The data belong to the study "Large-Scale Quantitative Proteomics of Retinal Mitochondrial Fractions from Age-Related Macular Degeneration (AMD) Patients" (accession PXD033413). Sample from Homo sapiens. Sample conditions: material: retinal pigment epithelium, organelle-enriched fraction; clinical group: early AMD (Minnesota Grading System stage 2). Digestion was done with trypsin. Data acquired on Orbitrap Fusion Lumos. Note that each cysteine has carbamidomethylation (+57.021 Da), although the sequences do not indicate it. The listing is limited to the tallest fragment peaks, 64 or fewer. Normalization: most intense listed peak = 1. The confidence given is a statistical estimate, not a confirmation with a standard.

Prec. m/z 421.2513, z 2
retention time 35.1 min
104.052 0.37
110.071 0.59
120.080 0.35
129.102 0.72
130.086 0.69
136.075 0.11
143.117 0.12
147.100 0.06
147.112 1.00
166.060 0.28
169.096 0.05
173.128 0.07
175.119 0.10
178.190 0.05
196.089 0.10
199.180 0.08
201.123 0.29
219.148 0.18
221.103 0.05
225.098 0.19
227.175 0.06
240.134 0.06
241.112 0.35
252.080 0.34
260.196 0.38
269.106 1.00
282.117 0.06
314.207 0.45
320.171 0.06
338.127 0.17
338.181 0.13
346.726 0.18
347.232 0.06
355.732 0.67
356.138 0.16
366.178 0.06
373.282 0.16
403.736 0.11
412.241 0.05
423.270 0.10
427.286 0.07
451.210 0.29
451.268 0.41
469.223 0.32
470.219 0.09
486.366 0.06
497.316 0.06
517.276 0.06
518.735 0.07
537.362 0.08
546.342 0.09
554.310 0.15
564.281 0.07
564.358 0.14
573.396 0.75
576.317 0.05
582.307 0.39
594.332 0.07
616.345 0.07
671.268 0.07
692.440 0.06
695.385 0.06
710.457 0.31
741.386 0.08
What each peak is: y1+ +K = 147.112, y2+ +I = 260.196, y3+ +L = 373.282, y4+ +L = 486.366, y5+ +S = 573.396, y6+ +H = 710.457, y6++ = 355.732, b2+ +MH = 269.106, b3+ +S = 356.138, b4+ +L = 469.223, b5+ +L = 582.307, b6+ +I = 695.385, y1-H2O+ = 129.102, y1-NH3+ = 130.086, y6-H2O+ = 692.440, y6-H2O++ = 346.726, b3-H2O+ = 338.127, b4-H2O+ = 451.210, a2+ = 241.112, a5+ = 554.310, internal SL-CO = 173.128, internal LL-CO = 199.180, internal SL = 201.123, internal HS = 225.098, internal LL = 227.175, internal SLL = 314.207, internal HSL-H2O = 320.171, internal HSL = 338.181, internal HSLL = 451.268, imm. M = 104.052, imm. H = 110.071
Hits:
1. MHSLLIK, probability 0.99
Modified residues: none | Precursor mass error: -1.3 ppm | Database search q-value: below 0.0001 | Source protein: Coatomer subunit alpha (COPA, P53621) | Protein's organism: Homo sapiens | Neutral mass: 840.488 Da | Residues the ladder does not order: none